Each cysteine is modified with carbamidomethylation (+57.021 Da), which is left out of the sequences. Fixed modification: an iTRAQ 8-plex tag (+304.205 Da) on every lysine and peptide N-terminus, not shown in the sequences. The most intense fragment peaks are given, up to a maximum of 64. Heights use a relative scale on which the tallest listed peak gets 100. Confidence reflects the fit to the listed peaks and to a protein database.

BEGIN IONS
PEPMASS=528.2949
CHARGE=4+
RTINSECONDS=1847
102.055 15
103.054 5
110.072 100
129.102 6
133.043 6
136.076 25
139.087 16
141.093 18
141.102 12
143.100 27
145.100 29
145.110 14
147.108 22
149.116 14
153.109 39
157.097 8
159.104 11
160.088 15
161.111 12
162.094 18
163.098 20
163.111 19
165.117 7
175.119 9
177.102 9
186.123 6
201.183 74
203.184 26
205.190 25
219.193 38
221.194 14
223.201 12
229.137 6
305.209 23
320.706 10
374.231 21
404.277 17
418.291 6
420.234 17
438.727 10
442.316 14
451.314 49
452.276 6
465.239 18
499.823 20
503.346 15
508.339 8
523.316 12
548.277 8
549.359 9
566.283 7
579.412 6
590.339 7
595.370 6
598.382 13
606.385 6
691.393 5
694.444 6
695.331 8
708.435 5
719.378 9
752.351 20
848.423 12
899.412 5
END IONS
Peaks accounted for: 451.314 = y1, 442.316 = y2^2+, 499.823 = y3^2+, 549.359 = y4^2+, 606.385 = y5^2+, 708.435 = y7^2+, 465.239 = b1, 566.283 = b2, 695.331 = b3, 752.351 = b4, 899.412 = b5, 548.277 = b2-H2O, 102.055 = imm E, 133.043 = imm C(cam), 305.209 = whole tag
Peptide: CTEGFNVDKK
P(correct): 99%
Other candidates: none close
Modified residues: only the fixed ones; Calculated mass: 2109.1657 Da; Precursor mass error: -7.2 ppm; Bond coverage: 9 of 9; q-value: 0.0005; Protein: Vitronectin (VTN, P04004); Protein positions: 28-37

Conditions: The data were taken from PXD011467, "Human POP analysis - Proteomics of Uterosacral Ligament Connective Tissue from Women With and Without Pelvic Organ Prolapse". The sample material stems from Homo sapiens. The sample: material: uterosacral ligament connective tissue. Digestion enzyme: trypsin. Source instrument: Q Exactive.